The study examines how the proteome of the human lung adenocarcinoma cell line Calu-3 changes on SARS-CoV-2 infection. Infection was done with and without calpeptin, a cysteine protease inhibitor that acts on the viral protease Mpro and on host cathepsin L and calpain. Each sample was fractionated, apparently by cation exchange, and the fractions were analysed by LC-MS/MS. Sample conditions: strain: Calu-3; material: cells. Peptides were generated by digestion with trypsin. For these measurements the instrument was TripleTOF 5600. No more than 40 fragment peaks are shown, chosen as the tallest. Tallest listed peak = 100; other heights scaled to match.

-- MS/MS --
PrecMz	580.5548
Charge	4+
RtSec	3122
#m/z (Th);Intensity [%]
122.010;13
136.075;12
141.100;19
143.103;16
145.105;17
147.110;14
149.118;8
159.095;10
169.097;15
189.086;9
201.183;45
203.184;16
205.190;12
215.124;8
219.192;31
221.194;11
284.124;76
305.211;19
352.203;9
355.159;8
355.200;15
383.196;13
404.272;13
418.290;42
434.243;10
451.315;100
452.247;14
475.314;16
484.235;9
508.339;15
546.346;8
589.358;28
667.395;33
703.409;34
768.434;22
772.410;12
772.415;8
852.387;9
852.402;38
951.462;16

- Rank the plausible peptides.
  [iTRAQ8plex]-LGNNC[Methylthio]VFAPADVTSEK[iTRAQ8plex] [99%]

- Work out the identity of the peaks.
  int. AP-CO 141.100, int. AP 169.097, int. TS 189.086, int. PAD 284.124, intact tag 305.211, int. APAD 355.159, b1 418.290, y1 451.315, b2 475.314, int. PADVT 484.235, b3 589.358, y3 667.395, b4 703.409, y4 768.434, b5 852.402, b6 951.462